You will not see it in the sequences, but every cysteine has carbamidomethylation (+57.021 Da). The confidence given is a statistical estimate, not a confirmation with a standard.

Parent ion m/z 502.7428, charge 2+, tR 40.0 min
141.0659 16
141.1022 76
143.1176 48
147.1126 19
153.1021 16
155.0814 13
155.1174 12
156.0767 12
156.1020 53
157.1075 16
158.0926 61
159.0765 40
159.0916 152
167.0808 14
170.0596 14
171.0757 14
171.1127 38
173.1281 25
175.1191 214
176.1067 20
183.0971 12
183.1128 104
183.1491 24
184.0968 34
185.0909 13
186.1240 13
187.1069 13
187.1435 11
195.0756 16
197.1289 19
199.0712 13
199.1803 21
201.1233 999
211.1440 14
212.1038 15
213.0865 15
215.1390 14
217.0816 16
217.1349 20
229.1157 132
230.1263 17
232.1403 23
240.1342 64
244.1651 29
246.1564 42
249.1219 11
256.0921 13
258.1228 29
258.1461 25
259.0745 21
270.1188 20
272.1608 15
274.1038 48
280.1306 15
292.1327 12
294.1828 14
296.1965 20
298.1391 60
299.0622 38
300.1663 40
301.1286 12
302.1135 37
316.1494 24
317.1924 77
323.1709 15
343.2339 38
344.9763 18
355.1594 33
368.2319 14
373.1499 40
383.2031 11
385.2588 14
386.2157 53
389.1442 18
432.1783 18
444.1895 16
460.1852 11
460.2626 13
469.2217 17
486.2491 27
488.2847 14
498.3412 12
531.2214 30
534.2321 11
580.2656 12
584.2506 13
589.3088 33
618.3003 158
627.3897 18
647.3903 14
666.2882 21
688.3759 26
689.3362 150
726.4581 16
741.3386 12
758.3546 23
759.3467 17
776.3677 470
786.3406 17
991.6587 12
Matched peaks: y1 +R (175.12), y2 +A (246.16), y3 +A (317.19), y5 +DW (618.30), y6 +A (689.34), y7 +S (776.37), b2 +DL (229.12), b3 +S (316.15), y1-18 (157.11), y1-17 (158.09), y3-17 (300.17), y4-17 (486.25), y7-18 (758.35), y7-17 (759.35), b3-18 (298.14), a2 (201.12), SA-18 internal (141.07), SA internal (159.08), WA-28 internal (230.13), SAD-18 internal (256.09), WA internal (258.12), LSA internal (272.16), SAD internal (274.10), DW internal (302.11), ADW internal (373.15), ADWA internal (444.19), SADW internal (460.19), imm. W (159.09)
Candidate peptides: {"DLSADWAAR": "very strong, 99%"}
PTMs: none
Theoretical neutral mass: 1003.4723 Da
Precursor error: -1.3 ppm
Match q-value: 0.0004
Measured neutral mass: 1003.471 Da
Residues whose order the peaks leave open: D1-L2, D5-W6

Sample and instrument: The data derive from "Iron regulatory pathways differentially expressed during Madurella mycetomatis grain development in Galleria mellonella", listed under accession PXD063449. The sample material stems from Madurella mycetomatis. The sample: strain: MM55; material: mycelia; treatment: iron limitation; time: 7 days; medium: iron-deplete yeast nitrogen base with glucose and glutamine, pH 6.5; extract: SDS lysate, FASP tryptic digest. The proteins had been digested by trypsin. The fragmentation method was HCD, and the measurements were made on Q Exactive.